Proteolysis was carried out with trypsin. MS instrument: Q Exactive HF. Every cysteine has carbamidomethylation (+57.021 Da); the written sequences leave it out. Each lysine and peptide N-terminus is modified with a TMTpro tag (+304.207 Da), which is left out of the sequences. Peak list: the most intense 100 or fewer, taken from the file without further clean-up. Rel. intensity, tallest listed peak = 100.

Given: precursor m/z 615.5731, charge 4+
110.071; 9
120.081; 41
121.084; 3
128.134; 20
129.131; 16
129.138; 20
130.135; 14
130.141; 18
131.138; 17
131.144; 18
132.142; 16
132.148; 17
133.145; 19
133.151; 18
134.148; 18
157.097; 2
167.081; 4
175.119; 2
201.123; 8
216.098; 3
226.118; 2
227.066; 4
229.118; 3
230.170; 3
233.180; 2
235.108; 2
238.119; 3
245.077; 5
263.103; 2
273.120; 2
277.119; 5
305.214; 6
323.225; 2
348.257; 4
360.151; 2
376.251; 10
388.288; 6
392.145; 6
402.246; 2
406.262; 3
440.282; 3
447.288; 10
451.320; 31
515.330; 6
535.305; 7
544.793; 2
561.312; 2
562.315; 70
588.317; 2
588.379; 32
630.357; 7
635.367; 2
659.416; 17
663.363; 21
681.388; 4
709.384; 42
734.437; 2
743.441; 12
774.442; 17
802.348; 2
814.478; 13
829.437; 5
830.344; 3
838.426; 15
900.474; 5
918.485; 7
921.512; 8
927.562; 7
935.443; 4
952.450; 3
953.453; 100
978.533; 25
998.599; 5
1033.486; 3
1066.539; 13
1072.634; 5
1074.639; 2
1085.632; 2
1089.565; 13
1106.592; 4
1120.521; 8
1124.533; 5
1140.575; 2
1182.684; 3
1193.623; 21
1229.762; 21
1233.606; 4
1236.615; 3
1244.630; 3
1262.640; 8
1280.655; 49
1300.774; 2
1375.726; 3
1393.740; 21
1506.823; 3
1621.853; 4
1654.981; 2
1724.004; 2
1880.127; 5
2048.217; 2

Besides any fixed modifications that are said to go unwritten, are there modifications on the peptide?
Yes, it bears deamidation on N14.

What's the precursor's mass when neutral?
Neutral mass: 2458.263 Da; formula: (m/z − 1.00728) × 4.

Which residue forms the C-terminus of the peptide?
Lysine, K.

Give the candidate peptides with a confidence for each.
AADFEDLLSSQGFN(deam)AHK
Certainty: 0.99

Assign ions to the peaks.
immonium H (110.07), immonium F (120.08), immonium F M+1 (121.08), reporter (128.13), reporter (129.13), reporter (129.14), reporter (130.14), reporter (130.14), reporter (131.14), reporter (131.14), reporter (132.14), reporter (132.15), reporter (133.15), reporter (133.15), reporter (134.15), int LS (201.12), int SQ (216.10), int ED-18 (227.07), int DL (229.12), int DF-28 (235.11), int ED (245.08), int DF (263.10), int SQG (273.12), int FE (277.12), tag ion (305.21), a1 (348.26), int SSQG (360.15), b1 (376.25), int DFE (392.15), b2 (447.29), y1 (451.32), b3 (562.32), y2 (588.38), y3 (659.42), a4 (681.39), b4 (709.38), y4 (774.44), b5 (838.43), y5 (921.51), b6-18 (935.44), b6 (953.45), y6 (978.53), b7 (1066.54), y7-17 (1089.57), y7 (1106.59), y8 (1193.62), y9-18 (1262.64), y9 (1280.66), y10-18 (1375.73), y10 (1393.74), y11 (1506.82), y12 (1621.85)